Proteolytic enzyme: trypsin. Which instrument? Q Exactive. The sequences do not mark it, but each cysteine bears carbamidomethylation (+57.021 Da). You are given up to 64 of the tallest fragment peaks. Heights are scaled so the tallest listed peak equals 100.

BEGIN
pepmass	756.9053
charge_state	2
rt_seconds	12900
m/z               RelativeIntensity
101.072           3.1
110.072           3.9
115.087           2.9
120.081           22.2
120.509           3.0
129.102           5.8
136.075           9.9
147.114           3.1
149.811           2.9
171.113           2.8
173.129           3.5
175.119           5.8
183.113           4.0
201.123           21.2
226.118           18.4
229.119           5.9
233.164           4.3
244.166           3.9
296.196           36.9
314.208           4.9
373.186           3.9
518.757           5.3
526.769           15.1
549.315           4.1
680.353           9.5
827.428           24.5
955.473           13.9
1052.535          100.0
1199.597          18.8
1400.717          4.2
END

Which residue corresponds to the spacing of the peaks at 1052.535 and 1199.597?
The two peaks differ by 147.062; this matches phenylalanine (F), residue mass 147.068.

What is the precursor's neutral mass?
1511.796 Da. Working: subtract the proton mass 1.00728 from the m/z, then multiply by 2.

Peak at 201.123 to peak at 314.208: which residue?
For a gap of 113.085, the match is leucine or isoleucine (L/I), with residue mass 113.084.

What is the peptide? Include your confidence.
{"LSIFPQFMFNLR": "99%"}

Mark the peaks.
101.072 Q immonium, 120.081 F immonium, 173.129 a2, 175.119 y1, 183.113 b2-H2O, 201.123 b2, 226.118 internal PQ, 296.196 b3-H2O, 314.208 b3, 373.186 internal FPQ, 526.769 y8^2, 549.315 y4, 680.353 y5, 827.428 y6, 955.473 y7, 1052.535 y8, 1199.597 y9

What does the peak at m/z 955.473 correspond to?
m/z 955.473 is identified as y7, representing the last 7 residues (QFMFNLR), charge 1+.

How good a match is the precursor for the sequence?
Expected m/z 756.9052; deviation +0.1 ppm.

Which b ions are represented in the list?
b2 and b3.